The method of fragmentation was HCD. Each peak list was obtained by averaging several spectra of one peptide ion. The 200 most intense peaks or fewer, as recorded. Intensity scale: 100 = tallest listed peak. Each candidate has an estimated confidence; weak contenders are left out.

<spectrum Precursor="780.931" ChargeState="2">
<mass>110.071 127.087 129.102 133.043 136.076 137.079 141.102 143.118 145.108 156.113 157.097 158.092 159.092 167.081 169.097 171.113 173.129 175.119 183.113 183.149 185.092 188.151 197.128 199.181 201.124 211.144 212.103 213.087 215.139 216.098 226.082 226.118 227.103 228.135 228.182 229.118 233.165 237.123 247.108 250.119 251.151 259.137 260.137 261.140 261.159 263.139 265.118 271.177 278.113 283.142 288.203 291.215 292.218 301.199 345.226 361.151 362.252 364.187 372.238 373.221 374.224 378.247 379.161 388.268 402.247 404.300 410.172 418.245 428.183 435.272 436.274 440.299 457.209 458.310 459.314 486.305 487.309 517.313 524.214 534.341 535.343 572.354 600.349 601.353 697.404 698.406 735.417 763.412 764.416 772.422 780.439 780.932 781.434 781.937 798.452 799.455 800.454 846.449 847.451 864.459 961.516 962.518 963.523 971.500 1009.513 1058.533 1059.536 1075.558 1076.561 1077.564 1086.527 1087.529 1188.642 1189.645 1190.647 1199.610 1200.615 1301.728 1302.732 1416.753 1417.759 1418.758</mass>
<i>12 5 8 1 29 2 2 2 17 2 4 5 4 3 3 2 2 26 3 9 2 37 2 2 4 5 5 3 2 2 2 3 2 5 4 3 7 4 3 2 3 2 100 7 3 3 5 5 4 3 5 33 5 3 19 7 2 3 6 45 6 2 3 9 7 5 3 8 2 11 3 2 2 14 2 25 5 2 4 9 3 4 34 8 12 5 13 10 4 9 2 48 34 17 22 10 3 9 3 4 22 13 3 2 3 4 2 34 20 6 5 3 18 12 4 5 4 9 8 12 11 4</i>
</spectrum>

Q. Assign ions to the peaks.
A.
136.076: imm. Y
137.079: imm. Y M+1
145.108: cleaved tag
158.092: y1-NH3
175.119: y1
228.135: internal LN
233.165: internal FI-CO
237.123: internal YT-CO
247.108: internal YT-H2O
250.119: internal NY-CO
260.137: b1
261.140: b1 M+1
261.159: internal FI
263.139: internal YV
265.118: internal YT
271.177: y2-NH3
278.113: internal NY
288.203: y2
345.226: a2
361.151: internal NYT-H2O
364.187: internal TYV
373.221: b2
374.224: b2 M+1
379.161: internal NYT
410.172: internal YTY-H2O
418.245: y3-NH3
428.183: internal YTY
435.272: y3
436.274: y3 M+1
458.310: a3
459.314: a3 M+1
486.305: b3
487.309: b3 M+1
517.313: y4-NH3
534.341: y4
535.343: y4 M+1
572.354: a4
600.349: b4
601.353: b4 M+1
697.404: y5
698.406: y5 M+1
735.417: a5
763.412: b5
764.416: b5 M+1
772.422: precursor-NH3^2+
780.932: precursor^2+
781.434: precursor^2+ M+1
781.937: precursor^2+ M+2
798.452: y6
799.455: y6 M+1
800.454: y6 M+2
846.449: b6-H2O
847.451: b6-H2O M+1
864.459: b6
961.516: y7
962.518: y7 M+1
963.523: y7 M+2
1009.513: b7-H2O
1058.533: y8-NH3
1059.536: y8-NH3 M+1
1075.558: y8
1076.561: y8 M+1
1077.564: y8 M+2
1188.642: y9
1189.645: y9 M+1
1190.647: y9 M+2
1301.728: y10
1302.732: y10 M+1

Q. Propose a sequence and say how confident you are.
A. [iTRAQ4plex]-DILNYTYVFIR
Confidence: confident